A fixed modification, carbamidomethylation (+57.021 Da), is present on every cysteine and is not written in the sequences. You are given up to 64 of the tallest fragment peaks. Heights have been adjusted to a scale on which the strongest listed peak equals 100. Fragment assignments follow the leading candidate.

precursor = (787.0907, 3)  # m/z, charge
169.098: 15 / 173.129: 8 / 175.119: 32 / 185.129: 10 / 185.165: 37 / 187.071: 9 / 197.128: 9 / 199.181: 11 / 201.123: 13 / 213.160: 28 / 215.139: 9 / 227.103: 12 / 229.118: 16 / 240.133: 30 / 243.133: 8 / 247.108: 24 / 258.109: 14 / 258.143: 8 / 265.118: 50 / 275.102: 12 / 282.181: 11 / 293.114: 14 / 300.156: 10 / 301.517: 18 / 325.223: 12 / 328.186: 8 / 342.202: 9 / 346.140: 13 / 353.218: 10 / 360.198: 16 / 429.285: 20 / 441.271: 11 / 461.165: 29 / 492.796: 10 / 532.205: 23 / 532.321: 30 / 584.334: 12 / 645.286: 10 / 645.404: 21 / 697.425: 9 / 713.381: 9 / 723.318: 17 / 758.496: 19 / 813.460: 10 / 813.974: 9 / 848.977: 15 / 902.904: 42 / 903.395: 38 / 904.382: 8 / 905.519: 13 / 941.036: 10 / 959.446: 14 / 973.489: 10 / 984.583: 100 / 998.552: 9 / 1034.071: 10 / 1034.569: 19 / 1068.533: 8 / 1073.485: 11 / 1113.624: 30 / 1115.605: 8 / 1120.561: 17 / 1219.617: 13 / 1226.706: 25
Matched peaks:
* 175.119 = y1 +R
* 532.321 = y5
* 645.404 = y6 +L
* 758.496 = y7 +L
* 984.583 = y9 +PE
* 492.796 = y9++
* 1113.624 = y10 +E
* 1226.706 = y11 +L
* 813.460 = y15++
* 848.977 = y16++ +A
* 905.519 = y17++ +L
* 941.036 = y18++ +A
* 998.552 = y19++ +D
* 1034.071 = y20++ +A
* 1115.605 = y21++ +Y
* 293.114 = b2 +EY
* 275.102 = b2-H2O
* 346.140 = b3-H2O
* 461.165 = b4-H2O
* 532.205 = b5-H2O
* 645.286 = b6-H2O
* 265.118 = a2
* 173.129 = LS-CO internal
* 185.129 = AL internal
* 187.071 = AD internal
* 201.123 = LS internal
* 215.139 = LE-CO internal
* 227.103 = EP internal
* 240.133 = EK-H2O internal
* 243.133 = LE internal
* 258.109 = ADA internal
* 258.143 = EK internal
* 300.156 = DAL internal
* 1034.569 = y20++ M+1
Top hit: EYADALAAAEKLEPELLSAAKR (firm)
Mods: none
Molecular formula: C104H171N27O35
Error: +3.0 ppm
Backbone bonds with an ion: 14 of 21
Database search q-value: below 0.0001
Order taken from the database: A8-K11, P14-E15, S18-K21

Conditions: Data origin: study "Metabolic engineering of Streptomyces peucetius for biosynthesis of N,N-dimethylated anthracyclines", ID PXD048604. The analysed material came from Streptomyces peucetius subsp. caesius. Digestion: trypsin. The instrument in this experiment was Q Exactive HF; ions were fragmented by HCD.